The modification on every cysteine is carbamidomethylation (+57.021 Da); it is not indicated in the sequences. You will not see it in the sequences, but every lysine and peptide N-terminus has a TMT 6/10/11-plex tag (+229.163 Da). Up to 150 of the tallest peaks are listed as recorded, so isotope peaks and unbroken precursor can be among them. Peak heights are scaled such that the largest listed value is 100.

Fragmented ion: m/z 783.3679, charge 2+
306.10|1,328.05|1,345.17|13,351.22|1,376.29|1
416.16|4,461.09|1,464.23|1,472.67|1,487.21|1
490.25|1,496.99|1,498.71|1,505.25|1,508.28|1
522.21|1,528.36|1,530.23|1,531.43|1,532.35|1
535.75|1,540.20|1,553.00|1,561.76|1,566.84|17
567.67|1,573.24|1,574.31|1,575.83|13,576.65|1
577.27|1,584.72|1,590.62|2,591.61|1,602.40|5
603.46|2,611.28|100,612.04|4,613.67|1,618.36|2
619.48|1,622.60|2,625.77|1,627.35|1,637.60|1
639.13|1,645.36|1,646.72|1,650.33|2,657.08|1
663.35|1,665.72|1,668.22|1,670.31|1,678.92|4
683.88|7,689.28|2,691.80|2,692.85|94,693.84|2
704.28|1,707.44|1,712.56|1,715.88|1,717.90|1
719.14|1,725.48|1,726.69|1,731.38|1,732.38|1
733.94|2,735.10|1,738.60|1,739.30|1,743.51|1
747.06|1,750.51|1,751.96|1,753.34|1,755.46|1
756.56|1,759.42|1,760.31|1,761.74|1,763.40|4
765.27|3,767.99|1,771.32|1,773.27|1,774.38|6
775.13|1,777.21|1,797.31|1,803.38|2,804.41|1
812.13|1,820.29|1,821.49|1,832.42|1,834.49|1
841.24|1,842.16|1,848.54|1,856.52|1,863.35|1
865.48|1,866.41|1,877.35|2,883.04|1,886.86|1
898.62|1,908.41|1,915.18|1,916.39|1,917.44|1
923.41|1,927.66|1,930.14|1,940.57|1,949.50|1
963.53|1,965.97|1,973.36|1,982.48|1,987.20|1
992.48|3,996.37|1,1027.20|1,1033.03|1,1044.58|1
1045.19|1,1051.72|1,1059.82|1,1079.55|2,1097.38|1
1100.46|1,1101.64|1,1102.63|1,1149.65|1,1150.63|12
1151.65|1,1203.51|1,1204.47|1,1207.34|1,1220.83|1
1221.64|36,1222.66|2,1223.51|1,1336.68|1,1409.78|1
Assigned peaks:
| m/z | ion |
|---|---|
| 1221.64 | b9 |
| 345.17 | y2 |
| 1150.63 | b8 |
| 774.38 | parent-H2O++ |
| 416.16 | y3 |
| 763.40 | b4 |
| 992.48 | b6 |
| 877.35 | b5 |
| 1222.66 | b9 iso1 |
| 1151.65 | b8 iso1 |
ID: EYQLNDSAAYY, very high
Modifications: only the fixed ones
Precursor mass error: -2.3 ppm
Share of listed intensity explained: 19%
Backbone bonds with an ion: 5 of 10
Precursor neutral mass: 1564.721 Da
Stretches of unproven order: E1-L4, S7-A8

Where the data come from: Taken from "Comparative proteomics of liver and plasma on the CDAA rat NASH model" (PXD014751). Source species: Rattus norvegicus. Experimental condition: strain: Han Wistar (RjHan:WI); time: 12 weeks on diet; diet: CDAA and CSAA animals mixed in one TMT plex. Digested with trypsin. Precursors were fragmented using CID; instrument: Orbitrap Fusion Lumos. Fragments were measured at unit resolution, so match them within 0.5 m/z.